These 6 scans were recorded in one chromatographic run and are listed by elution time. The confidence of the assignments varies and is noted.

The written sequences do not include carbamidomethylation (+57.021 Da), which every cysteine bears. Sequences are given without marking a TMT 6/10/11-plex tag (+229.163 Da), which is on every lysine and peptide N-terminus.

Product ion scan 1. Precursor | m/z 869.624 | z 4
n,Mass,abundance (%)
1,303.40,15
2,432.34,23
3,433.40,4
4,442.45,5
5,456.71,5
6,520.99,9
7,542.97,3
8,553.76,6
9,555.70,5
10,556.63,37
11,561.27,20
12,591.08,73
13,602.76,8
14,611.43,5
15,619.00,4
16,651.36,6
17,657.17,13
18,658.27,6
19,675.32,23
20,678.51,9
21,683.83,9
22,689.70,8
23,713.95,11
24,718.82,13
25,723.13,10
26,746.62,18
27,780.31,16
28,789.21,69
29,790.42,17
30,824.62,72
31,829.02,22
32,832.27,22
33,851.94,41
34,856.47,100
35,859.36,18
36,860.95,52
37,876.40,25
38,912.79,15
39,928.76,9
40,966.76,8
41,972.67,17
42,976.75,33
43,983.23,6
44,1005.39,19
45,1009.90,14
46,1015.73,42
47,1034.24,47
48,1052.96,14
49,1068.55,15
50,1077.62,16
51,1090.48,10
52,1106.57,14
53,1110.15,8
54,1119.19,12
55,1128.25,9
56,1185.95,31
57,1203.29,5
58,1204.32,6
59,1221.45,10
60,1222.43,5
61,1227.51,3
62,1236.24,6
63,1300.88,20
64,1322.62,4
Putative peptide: LVPSEREAS(ph)PSNSCQDSTDTESNNEEQR
Match probability: 75%
Also possible: LVPSEREASPSNS(ph)CQDSTDTESNNEEQR [10%]; LVPSEREASPS(ph)NSCQDSTDTESNNEEQR [10%]
Too few site-determining ions to place the modification firmly.
Marked peaks, assuming the first:
432.34  y3
433.40  y3 isotope
442.45  b2
520.99  b7++
553.76  y9++
556.63  b8++
561.27  y4
591.08  b9-H3PO4++
611.43  y10++
675.32  y5
789.21  y6 or b12++
859.36  y7-NH3
876.40  y7
912.79  b14++
976.75  b15++
1005.39  y8
1034.24  b16++
1068.55  b17-H2O++
1077.62  b17++
1090.48  y19-H2O++
1106.57  y9
1119.19  b18-H2O++
1128.25  b18++
1185.95  b19++
1221.45  y10
1222.43  y10 isotope
1236.24  b20++
1300.88  b21++
1322.62  y11

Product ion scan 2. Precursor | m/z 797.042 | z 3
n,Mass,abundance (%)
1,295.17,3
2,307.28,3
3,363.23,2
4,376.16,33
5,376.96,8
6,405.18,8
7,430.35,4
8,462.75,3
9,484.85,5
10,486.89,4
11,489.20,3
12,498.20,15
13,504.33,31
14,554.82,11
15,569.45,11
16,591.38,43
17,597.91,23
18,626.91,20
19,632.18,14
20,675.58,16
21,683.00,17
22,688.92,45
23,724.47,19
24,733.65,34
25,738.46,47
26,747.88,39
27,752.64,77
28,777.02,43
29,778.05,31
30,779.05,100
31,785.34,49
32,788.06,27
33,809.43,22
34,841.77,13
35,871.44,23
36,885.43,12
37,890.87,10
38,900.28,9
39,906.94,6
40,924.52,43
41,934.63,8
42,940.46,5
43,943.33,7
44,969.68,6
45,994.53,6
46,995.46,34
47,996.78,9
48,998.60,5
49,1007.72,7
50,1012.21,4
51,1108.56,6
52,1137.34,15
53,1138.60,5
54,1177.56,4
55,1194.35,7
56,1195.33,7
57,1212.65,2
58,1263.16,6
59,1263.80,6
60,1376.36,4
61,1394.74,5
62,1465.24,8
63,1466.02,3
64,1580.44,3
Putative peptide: EANNGSS(ph)PAGSLADAM(ox)SQK
Match probability: 65%
Also possible: EANNGS(ph)SPAGSLADAM(ox)SQK [30%]
Too few site-determining ions to place the modification firmly.
Marked peaks, assuming the first:
376.16  y1
376.96  y1 isotope
405.18  y5++
430.35  b2
462.75  y6++
498.20  y7++
504.33  y2
554.82  y8++
569.45  b9++
591.38  y3
597.91  b10++
626.91  y10++
632.18  b11-H2O++
688.92  b12-H2O++
724.47  b13-H2O++
733.65  b13++
738.46  y4
785.34  b6-NH3 or y13-H2O++
809.43  y5
871.44  b7-H3PO4
890.87  b16-H2O++
900.28  b16++
924.52  y6
934.63  b17-H2O++
943.33  b17++
995.46  y7
998.60  b18-H2O++
1108.56  y8
1137.34  b9
1194.35  b10
1195.33  b10 isotope
1394.74  b12

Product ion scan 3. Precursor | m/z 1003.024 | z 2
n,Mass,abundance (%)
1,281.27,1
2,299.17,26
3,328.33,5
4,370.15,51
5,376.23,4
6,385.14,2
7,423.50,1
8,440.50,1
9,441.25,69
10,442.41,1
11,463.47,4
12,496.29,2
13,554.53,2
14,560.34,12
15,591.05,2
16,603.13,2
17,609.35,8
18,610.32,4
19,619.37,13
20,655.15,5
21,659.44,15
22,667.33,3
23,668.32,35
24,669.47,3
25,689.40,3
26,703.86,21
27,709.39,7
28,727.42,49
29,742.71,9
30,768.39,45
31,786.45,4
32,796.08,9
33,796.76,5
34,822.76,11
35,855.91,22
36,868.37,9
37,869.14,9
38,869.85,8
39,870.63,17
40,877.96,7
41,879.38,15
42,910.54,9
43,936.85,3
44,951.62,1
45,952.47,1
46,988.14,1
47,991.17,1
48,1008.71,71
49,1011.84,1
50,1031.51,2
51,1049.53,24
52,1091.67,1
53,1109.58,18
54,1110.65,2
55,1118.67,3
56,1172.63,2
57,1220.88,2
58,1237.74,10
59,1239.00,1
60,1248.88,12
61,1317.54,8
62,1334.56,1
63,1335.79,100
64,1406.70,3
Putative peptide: KT(ph)STPS(ph)PQPSK
Match probability: 60%
Also possible: KTST(ph)PS(ph)PQPSK [20%]; KTS(ph)TPS(ph)PQPSK [10%]
Too few site-determining ions to place the modification firmly.
Marked peaks, assuming the first:
376.23  y1
463.47  y2
560.34  y3
619.37  y9++
659.44  b7++
768.39  b2
951.62  y7-H3PO4
1049.53  y7
1237.74  y9
1317.54  b7

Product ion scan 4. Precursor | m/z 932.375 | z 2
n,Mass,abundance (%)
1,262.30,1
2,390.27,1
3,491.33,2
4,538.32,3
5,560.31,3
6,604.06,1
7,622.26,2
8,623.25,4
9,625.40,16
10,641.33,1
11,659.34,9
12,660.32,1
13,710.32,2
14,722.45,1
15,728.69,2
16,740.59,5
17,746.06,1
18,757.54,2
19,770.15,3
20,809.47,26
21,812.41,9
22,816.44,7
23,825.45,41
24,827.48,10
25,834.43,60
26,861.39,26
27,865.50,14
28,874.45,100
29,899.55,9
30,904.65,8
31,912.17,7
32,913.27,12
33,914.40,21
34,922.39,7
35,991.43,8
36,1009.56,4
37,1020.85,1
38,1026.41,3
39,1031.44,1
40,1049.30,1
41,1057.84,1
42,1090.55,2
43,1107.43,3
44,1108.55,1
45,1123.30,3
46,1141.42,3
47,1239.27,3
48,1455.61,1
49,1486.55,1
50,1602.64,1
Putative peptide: CTS(ph)VSS(ph)LDSFESR
Match probability: 80%
Marked peaks:
262.30  y2
390.27  b1
491.33  b2
538.32  y4
560.31  b3-H3PO4
625.40  y5
659.34  b4-H3PO4
660.32  b4-H3PO4 isotope
740.59  y6
757.54  b4
816.44  a5
827.48  b5-NH3
913.27  b6-H3PO4
922.39  y8-H3PO4
1009.56  y9-H3PO4
1026.41  b7-H3PO4
1107.43  y9
1108.55  y10-H3PO4
1141.42  b8-H3PO4
1455.61  b10-H2O
1602.64  b11

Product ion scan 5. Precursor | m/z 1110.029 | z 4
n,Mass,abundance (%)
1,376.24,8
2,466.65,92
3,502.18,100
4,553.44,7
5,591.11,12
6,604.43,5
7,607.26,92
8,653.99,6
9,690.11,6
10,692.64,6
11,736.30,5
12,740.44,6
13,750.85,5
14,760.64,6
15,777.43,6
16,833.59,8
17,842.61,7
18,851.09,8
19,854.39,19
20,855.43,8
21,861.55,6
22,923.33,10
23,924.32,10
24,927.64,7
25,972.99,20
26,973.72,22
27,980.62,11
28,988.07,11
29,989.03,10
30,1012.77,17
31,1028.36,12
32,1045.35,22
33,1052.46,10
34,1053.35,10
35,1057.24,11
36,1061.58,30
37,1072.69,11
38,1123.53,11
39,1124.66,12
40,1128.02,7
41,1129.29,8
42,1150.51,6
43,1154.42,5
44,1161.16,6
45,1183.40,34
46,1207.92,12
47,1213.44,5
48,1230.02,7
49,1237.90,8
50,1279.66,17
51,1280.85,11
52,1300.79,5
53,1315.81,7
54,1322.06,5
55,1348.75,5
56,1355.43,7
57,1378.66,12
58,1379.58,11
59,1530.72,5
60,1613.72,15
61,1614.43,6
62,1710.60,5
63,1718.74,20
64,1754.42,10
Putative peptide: YM(ox)AENPTAGVVQEEEEDNLEYDS(ph)DGNPIAPTKK
Match probability: 98%
Marked peaks:
376.24  y1
466.65  y4++
502.18  y5++
607.26  y7++
692.64  y9++
740.44  b4
833.59  y11++
854.39  b5
855.43  b5 isotope
972.99  y13++
988.07  y14-H3PO4++ or y22-H3PO4+++
1052.46  b7
1123.53  b8
1129.29  y26+++
1150.51  y16++
1183.40  b19++
1207.92  y17++
1279.66  b10
1280.85  b10 isotope
1378.66  b11
1379.58  b11 isotope

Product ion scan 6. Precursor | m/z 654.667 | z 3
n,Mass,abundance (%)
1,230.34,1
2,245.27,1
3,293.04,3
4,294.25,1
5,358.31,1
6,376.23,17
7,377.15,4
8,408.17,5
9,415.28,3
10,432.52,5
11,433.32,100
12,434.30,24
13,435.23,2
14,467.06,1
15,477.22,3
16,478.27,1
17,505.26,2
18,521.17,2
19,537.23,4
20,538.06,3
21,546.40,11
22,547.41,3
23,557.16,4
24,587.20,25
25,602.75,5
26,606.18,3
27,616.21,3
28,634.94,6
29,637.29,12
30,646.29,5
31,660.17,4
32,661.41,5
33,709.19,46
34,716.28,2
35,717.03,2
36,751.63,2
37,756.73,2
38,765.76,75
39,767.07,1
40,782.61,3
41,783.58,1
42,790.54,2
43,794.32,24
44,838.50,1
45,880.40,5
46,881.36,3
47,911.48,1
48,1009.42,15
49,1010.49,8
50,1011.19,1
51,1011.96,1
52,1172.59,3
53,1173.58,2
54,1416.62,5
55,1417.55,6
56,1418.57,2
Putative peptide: LQES(ph)IEYEDLGK
Match probability: 99%
Marked peaks:
376.23  y1
377.15  y1 isotope
415.28  y2-H2O
433.32  y2
434.30  y2 isotope
477.22  y6++
505.26  b6++
546.40  y3
547.41  y3 isotope
587.20  b7++
661.41  y4
709.19  b9++
765.76  b10++
782.61  b5-H3PO4
783.58  b5-H3PO4 isotope
790.54  y5
794.32  b11++
880.40  b5
881.36  b5 isotope
911.48  b6-H3PO4
1009.42  b6
1010.49  b6 isotope
1172.59  b7
1173.58  b7 isotope
1416.62  b9

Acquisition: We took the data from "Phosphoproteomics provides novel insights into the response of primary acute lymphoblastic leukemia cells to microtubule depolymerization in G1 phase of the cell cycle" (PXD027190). The biological material was derived from Homo sapiens. The study asks which protein expression and phosphorylation changes follow microtubule depolymerization by vincristine in G1-phase primary acute lymphoblastic leukemia cells. Elutriated G1 cells were treated with vehicle or vincristine for 12 h, with or without palbociclib pretreatment to block death induction, in biological triplicate and measured by TMT-multiplexed phosphoproteomics and total proteomics. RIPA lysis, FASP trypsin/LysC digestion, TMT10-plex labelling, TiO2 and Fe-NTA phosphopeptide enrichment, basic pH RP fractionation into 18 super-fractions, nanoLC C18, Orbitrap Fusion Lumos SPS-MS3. Sample conditions: strain: ALL-5 primary acute lymphoblastic leukemia cells; material: cells (G1 phase, elutriated); health: acute lymphoblastic leukemia; medium: Iscove's Modified Dulbecco's Medium with supplements; extract: phosphopeptide enriched (TiO2 and Fe-NTA). The peptides result from digestion with trypsin. Instrument = Orbitrap Fusion Lumos. Fragment masses are of low resolution, good to about 0.5 m/z.